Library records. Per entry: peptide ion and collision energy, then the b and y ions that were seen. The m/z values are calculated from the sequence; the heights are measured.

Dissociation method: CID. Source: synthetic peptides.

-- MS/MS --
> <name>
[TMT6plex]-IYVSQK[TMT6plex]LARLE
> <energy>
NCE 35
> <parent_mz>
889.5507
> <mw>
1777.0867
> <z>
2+
Ion m/z,I,label
343.254,27,b1+
417.246,6,y3+
479.816,1,y6++
488.283,7,y4+
506.318,35,b2+
543.845,1,y7++
587.361,4,y8++
589.371,12,b6++
601.367,9,y5+
605.386,22,b3+
636.896,4,y9++
645.913,13,b7++
681.431,22,b8++
692.418,8,b4+
718.427,19,y10++
759.482,100,b9++
816.024,34,b10++
820.477,6,b5+
958.625,13,y6+
1086.683,9,y7+
1173.715,48,y8+
1177.734,10,b6+
1272.784,27,y9+
1290.819,9,b7+
1361.856,11,b8+
1435.847,58,y10+

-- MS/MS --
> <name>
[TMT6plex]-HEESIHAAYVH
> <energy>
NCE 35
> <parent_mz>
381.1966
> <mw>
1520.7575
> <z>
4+
Ion m/z,I,label
156.077,33,y1+
184.118,12,b1++
248.639,11,b2++
255.145,5,y2+
280.645,14,y5++
299.824,3,y8+++
313.161,20,b3++
321.501,100,b6+++
342.838,2,y9+++
345.180,43,b7+++
349.174,26,y6++
356.677,18,b4++
367.229,36,b1+
368.859,34,b8+++
385.852,1,y10+++
405.716,4,y7++
413.219,14,b5++
418.208,32,y3+
423.214,19,b9+++
449.233,45,y8++
456.237,18,b10+++
481.748,62,b6++
489.246,33,y4+
496.272,4,b2+
513.754,15,y9++
517.267,7,b7++
552.785,37,b8++
560.283,30,y5+
578.275,14,y10++
625.314,3,b3+
634.317,32,b9++
697.342,3,y6+
712.346,8,b4+
825.430,12,b5+

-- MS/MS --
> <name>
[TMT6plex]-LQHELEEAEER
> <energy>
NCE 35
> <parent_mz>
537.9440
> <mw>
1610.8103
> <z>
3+
Ion m/z,I,label
175.119,5,y1+
304.162,59,y2+
343.254,4,b1+
369.211,100,b4++
425.753,55,b5++
433.204,8,y3+
438.209,1,y7++
471.313,38,b2+
490.274,29,b6++
502.730,1,y8++
504.241,21,y4+
554.795,20,b7++
571.260,4,y9++
590.314,16,b8++
608.372,29,b3+
633.284,31,y5+
635.289,2,y10++
654.835,34,b9++
719.357,8,b10++
737.414,9,b4+
762.326,44,y6+
850.498,3,b5+
875.411,43,y7+
1004.453,8,y8+

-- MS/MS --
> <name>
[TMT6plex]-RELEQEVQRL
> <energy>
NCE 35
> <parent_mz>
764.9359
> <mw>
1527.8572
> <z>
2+
Ion m/z,I,label
288.203,1,y2+
386.271,10,b1+
416.262,2,y3+
507.783,5,y8++
515.314,28,b2+
557.309,2,b7++
572.304,3,y9++
621.338,11,b8++
628.398,8,b3+
644.373,3,y5+
699.389,100,b9++
757.441,26,b4+
772.431,18,y6+
885.499,5,b5+
901.474,3,y7+
1014.542,34,b6+
1113.610,5,b7+
1143.600,14,y9+
1241.669,6,b8+

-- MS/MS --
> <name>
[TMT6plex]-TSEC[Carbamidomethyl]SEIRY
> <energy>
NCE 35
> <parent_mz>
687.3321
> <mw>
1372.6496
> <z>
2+
Ion m/z,I,label
331.218,5,b1+
338.182,3,y2+
418.250,3,b2+
451.266,76,y3+
547.292,18,b3+
580.309,2,y4+
596.795,51,b8++
667.341,3,y5+
707.323,9,b4+
794.355,11,b5+
827.372,17,y6+
923.398,100,b6+
956.414,4,y7+
1036.482,14,b7+
1043.446,14,y8+

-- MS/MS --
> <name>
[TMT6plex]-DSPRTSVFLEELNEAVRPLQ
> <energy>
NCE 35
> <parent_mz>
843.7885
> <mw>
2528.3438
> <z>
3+
Ion m/z,I,label
343.195,3,b4++
345.197,13,b1+
357.213,3,y3+
432.229,4,b2+
437.235,4,b6++
486.769,3,b7++
513.314,19,y4+
560.303,11,b8++
612.383,10,y5+
616.845,20,b9++
649.341,1,y11++
681.367,64,b10++
683.420,32,y6+
685.383,4,b4+
745.888,100,b11++
779.417,3,y13++
786.431,6,b5+
802.430,47,b12++
812.462,19,y7+
828.951,21,y14++
859.452,28,b13++
923.973,51,b14++
926.505,36,y8+
959.491,33,b15++
972.531,4,b7+
1001.042,5,y17++
1009.026,38,b16++
1039.589,23,y9+
1049.568,7,y18++
1087.076,13,b17++
1093.084,48,y19++
1119.600,5,b8+
1135.603,1,b18++
1168.632,18,y10+
1192.145,6,b19++
1232.684,3,b9+
1297.675,9,y11+
1361.726,4,b10+
1410.759,2,y12+
1490.769,3,b11+
1603.853,2,b12+
1743.928,1,y15+